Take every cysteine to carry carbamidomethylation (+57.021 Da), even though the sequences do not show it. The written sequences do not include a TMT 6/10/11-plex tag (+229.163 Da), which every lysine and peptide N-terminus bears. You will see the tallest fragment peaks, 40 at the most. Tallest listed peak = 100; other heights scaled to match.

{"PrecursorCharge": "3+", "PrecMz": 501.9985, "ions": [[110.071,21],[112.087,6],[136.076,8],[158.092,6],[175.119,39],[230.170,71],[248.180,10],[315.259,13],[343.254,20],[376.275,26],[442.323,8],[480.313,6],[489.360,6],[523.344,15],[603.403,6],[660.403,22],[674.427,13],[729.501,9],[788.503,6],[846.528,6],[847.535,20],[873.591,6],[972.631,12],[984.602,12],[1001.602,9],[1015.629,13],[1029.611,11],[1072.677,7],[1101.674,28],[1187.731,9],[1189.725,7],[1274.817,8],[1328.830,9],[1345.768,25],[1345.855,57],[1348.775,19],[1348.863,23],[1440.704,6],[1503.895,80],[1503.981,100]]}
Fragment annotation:
| m/z | ion |
|---|---|
| 376.275 | y1+ +K |
| 489.360 | y2+ +L |
| 603.403 | y3+ +N |
| 788.503 | b3+ +NKS |
| 1015.629 | b5+ +LN |
| 1503.981 | p+ |
| 230.170 | whole tag |
Possible sequences:
1. NKSLNLK, probable, 90%
PTMs: only the fixed ones
Matched intensity: 29%
Bonds covered: 4 of 6
Organism: Homo sapiens
Measured neutral mass: 1502.974 Da
Order not shown by the fragments: N1-S3

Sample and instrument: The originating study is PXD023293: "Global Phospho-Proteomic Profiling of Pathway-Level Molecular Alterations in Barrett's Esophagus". Derived from Homo sapiens. The sample: material: esophageal biopsy; multiplexed: Barrett's esophagus, paired adjacent normal and non-Barrett's control biopsies. The proteins underwent trypsin digestion. The instrument was Q Exactive HF-X. Fragment peaks have been charge-reduced to 1+ wherever their charge could be determined.